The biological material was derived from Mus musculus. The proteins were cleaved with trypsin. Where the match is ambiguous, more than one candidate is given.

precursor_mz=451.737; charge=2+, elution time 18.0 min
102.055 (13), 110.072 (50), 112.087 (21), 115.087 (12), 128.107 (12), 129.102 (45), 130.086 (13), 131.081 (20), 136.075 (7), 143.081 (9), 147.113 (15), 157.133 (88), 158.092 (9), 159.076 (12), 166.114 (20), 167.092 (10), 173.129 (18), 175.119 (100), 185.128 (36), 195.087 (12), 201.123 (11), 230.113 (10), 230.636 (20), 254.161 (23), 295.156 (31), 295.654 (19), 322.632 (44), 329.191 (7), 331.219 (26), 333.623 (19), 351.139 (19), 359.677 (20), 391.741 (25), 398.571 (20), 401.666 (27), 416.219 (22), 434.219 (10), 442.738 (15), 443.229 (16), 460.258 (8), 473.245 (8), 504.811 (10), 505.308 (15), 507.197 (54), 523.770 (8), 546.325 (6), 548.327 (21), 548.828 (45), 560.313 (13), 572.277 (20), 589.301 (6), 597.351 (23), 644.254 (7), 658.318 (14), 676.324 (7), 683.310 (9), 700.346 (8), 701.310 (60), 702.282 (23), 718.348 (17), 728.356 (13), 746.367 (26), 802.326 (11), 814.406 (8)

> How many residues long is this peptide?
A total of 7 residues.

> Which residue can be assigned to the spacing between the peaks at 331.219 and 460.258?
Spacing 129.039 -> glutamate (E), residue mass 129.043.

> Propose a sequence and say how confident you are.
ALEEERR
Probability correct: 0.99

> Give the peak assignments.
{"102.055": "imm(E)", "112.087": "imm(R-NH3)", "157.133": "a(2)", "158.092": "y(1)-NH3", "175.119": "y(1)", "185.128": "b(2)", "295.156": "y(4)++", "331.219": "y(2)", "359.677": "y(5)++", "416.219": "y(6)++", "443.229": "precursor-NH3++", "460.258": "y(3)", "572.277": "y(4)-NH3", "589.301": "y(4)", "718.348": "y(5)", "728.356": "b(6)", "814.406": "y(6)-NH3"}

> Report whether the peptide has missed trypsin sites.
Missed sites: 1, after R6.

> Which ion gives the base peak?
Identity of m/z 175.119: y(1) - the last residue (R), charge 1+.